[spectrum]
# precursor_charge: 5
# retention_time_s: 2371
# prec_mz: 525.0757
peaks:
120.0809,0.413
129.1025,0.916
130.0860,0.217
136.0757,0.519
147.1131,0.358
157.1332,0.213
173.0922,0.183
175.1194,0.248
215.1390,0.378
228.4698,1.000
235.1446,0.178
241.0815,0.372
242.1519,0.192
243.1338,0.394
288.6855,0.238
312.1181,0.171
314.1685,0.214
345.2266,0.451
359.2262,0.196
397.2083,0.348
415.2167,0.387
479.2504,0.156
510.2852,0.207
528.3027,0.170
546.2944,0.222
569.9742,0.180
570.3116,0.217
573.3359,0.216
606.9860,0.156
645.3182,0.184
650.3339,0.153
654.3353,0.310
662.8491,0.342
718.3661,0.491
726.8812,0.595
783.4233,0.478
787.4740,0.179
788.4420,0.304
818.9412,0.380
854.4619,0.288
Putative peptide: LEATLQEEAAIQQEHREKELQK (confidence 90%)
Formula: C111H185N33O40 | Precursor error: -1.3 ppm | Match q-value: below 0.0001 | Protein match: Mitochondrial proton/calcium exchanger protein (LETM1, O95202) | Location: 466-487 | Organism: Homo sapiens | Measured neutral mass: 2620.342 Da | Order not shown by the fragments: L1-E2, Q6-E8, Q13-Q21
Peak identities: {"y1-H2O": 129.10, "y1-NH3": 130.09, "y1": 147.11, "internal-AT": 173.09, "a2": 215.14, "internal-LQ": 242.15, "b2": 243.13, "b3": 314.17, "b4-H2O": 397.21, "b4": 415.22, "b5-H2O": 510.29, "b5": 528.30, "y13³⁺": 546.29, "y14³⁺": 569.97, "y14³⁺ 13C": 570.31, "y10-NH3²⁺": 654.34, "y10²⁺": 662.85, "y11-NH3²⁺": 718.37, "y11²⁺": 726.88, "y12²⁺": 783.42, "y13²⁺": 818.94, "y14²⁺": 854.46}

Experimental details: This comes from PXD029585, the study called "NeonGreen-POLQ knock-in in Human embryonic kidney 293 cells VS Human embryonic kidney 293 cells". Biological source: Homo sapiens. The sample: strain: HEK-293T; material: nuclear extract; extract: mNeonGreen-Trap immunoprecipitation. The protease here was trypsin. Instrument and fragmentation method: Orbitrap Exploris 480, HCD.